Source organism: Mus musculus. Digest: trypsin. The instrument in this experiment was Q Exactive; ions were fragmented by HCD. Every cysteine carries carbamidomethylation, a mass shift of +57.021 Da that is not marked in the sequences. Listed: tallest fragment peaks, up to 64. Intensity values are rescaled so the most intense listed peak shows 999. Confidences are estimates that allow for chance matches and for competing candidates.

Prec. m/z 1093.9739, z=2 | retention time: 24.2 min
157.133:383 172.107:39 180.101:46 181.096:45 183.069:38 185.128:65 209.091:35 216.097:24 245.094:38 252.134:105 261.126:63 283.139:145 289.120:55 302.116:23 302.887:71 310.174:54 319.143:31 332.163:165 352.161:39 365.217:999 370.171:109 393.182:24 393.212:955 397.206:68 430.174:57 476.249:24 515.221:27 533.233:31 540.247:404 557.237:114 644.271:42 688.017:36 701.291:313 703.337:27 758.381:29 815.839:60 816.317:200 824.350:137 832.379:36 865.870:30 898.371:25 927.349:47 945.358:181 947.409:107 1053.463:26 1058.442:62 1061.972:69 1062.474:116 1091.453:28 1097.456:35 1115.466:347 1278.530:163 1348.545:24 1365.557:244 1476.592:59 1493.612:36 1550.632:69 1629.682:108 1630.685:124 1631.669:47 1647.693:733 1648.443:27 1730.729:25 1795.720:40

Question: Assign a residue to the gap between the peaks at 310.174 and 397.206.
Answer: Spacing 87.032 -> serine (S), residue mass 87.032.

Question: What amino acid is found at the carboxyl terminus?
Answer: K, that is, lysine.

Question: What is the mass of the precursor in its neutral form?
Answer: Taking the proton mass 1.00728 off the m/z and then multiplying by 2 gives 2185.933 Da.

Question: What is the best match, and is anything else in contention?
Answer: (-17.03)-QPAIM(+15.99)PGQSYGLEDGSCSYK (prob. 99%)

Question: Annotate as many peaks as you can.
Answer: int(AI-28) 157.13; a2 181.10; int(AI) 185.13; b2 209.09; int(QS) 216.10; int(M(+15.99)P) 245.09; a3 252.13; int(IM(+15.99)) 261.13; int(PGQ) 283.14; int(M(+15.99)PG) 302.12; y2 310.17; int(AIM(+15.99)) 332.16; a4 365.22; int(PGQS) 370.17; b4 393.21; y3 397.21; int(M(+15.99)PGQ) 430.17; b5-64 476.25; int(PGQSY) 533.23; b5 540.25; y4 557.24; y5 644.27; y6 701.29; b8-64 758.38; y15-17^2 815.84; y7 816.32; y15^2 824.35; y8-18 927.35; y8 945.36; y9 1058.44; p-64^2 1061.97; p-64^2 isotope 1062.47; y10-18 1097.46; y10 1115.47; y11 1278.53; y12 1365.56; y13-17 1476.59; y13 1493.61; y14 1550.63; y15-18 1629.68; b16 1630.69; y15 1647.69; y16-64 1730.73